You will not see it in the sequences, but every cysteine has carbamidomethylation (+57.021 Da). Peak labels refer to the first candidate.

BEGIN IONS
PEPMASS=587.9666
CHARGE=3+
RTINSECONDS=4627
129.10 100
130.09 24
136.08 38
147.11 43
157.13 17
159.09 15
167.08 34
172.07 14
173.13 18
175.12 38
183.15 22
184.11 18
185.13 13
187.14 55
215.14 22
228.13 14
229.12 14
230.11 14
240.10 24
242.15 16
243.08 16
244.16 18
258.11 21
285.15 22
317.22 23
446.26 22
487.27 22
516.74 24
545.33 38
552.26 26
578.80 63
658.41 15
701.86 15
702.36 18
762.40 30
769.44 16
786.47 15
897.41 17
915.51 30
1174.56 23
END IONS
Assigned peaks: b2 (215.14), b9^2 (516.74), b10^2 (552.26), b11 (1174.56), b4-17^2 (228.13), b5-18^2 (285.15), a2 (187.14)
Hits:
1) TLKEDSTQEAAVLNGVS (0.90)
Modifications: none | Formula: C73H124N20O30 | Mass error: -0.7 ppm | Bonds covered: 4 of 16 | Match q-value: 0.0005 | Observed mass: 1760.878 Da

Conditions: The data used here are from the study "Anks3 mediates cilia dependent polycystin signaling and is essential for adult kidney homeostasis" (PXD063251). The specimen is from Mus musculus. Experimental condition: strain: Pkd1 flox/flox; Pax8rtTA; TetOCre; material: primary kidney cell culture; extract: anti-Anks3 immunoprecipitate, 75 kDa gel band. Proteolysis: trypsin. Instrument of acquisition: Q Exactive Plus.